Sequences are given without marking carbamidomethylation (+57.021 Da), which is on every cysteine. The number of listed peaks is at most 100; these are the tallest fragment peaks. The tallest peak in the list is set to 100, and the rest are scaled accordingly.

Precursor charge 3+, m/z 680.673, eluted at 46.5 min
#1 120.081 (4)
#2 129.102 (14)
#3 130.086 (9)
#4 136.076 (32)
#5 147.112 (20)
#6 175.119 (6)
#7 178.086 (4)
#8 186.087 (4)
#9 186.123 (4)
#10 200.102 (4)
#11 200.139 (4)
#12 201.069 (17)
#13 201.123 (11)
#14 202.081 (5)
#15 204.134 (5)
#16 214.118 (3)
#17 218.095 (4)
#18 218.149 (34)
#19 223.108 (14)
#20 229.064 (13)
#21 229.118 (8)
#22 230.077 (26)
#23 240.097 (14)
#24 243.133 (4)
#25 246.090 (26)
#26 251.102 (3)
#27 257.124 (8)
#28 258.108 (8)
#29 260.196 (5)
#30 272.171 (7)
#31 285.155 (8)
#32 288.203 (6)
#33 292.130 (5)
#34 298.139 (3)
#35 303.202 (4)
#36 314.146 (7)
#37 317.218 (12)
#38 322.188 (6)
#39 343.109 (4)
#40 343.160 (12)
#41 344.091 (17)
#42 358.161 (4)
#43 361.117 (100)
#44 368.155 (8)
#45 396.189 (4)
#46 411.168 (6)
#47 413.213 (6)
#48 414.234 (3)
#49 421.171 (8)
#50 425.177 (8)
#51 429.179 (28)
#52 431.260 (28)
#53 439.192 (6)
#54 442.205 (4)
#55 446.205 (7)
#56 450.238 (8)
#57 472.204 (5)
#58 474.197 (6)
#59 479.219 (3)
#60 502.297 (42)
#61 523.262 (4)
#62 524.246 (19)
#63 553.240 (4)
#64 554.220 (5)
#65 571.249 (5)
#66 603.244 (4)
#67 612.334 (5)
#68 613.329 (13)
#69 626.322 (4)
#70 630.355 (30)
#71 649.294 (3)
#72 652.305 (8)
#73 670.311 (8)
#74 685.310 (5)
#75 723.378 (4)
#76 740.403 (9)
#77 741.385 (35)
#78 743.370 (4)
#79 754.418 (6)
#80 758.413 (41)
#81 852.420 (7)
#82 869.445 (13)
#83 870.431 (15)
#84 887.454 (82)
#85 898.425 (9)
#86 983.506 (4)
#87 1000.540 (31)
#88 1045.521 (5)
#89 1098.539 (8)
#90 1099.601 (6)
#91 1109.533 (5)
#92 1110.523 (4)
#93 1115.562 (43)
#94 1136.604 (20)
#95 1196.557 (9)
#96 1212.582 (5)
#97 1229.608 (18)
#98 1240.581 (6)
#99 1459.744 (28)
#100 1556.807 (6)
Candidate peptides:
1) QEEPPPPEPVADKPQEPR - highly likely
Mods: none; Calculated monoisotopic mass: 2038.9960 Da; Backbone bonds with an ion: 9 of 17; From protein: CASC1 C-terminal domain-containing protein (g.5123, A0A1B6FPG4); Position in protein: 312-329; Measured neutral mass: 2038.997 Da; Order not fixed by the main ion series: Q1-E2, E3-P4, P6-E8, P9-A11, P14-E16
Peak assignments: [(175.12, "y1+"), (240.10, "b2-H2O+"), (258.11, "b2+"), (272.17, "y2+"), (626.32, "y5+"), (754.42, "y6+"), (852.42, "y7-NH3+"), (869.45, "y7+"), (1136.60, "y10+"), (1459.74, "y13+"), (1556.81, "y14+")]
Further peaks fit a co-eluting peptide: MNDLEQQANVAK [z=2] - y1+ 147.11, y2+ 218.15, b2+ 246.09, y3+ 317.22, b3+ 361.12, y4+ 431.26, b4+ 474.20, y5+ 502.30, b5+ 603.24, y6+ 630.36, y7+ 758.41, y8+ 887.45, y9+ 1000.54, y10+ 1115.56, y11+ 1229.61

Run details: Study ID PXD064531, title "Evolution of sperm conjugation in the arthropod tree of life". Protease: trypsin. The measurements were made on Orbitrap Fusion Lumos.